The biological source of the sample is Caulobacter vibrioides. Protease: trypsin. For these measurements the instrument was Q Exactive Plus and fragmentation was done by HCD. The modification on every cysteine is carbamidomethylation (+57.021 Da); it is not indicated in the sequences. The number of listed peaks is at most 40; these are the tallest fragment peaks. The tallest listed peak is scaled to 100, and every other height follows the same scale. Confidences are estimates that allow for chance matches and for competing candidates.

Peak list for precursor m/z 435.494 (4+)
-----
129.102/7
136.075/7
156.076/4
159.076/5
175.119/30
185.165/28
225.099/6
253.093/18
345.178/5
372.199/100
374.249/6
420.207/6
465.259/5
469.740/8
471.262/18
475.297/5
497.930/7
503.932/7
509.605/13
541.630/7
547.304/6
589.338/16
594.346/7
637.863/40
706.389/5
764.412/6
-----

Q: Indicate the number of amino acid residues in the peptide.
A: The peptide has 15 residues.

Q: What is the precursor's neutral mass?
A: 1737.947 Da, the result of (m/z minus 1.00728) times 4.

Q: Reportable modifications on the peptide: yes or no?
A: The answer is no.

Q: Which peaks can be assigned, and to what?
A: 175.119 y1; 185.165 a2; 225.099 int HS; 253.093 int DH; 374.249 y3; 469.740 b8++; 471.262 y12+++; 475.297 y4; 509.605 y13+++; 547.304 y14+++; 589.338 y5; 594.346 y10++; 637.863 y11++; 706.389 y12++

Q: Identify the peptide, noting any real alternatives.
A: VLDHSTREIVNTAKR
Estimated confidence: 0.99

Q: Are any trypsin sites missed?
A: 2 (after R7 and K14).

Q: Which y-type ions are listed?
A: y1, y3, y4, y5, y10, y11, y12, y13 and y14.

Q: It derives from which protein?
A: Small ribosomal subunit protein uS10 (rpsJ, B8H4D3), residues 17 to 31.

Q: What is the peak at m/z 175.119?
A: Assignment for m/z 175.119: y1, i.e. the last residue (R), charge 1+.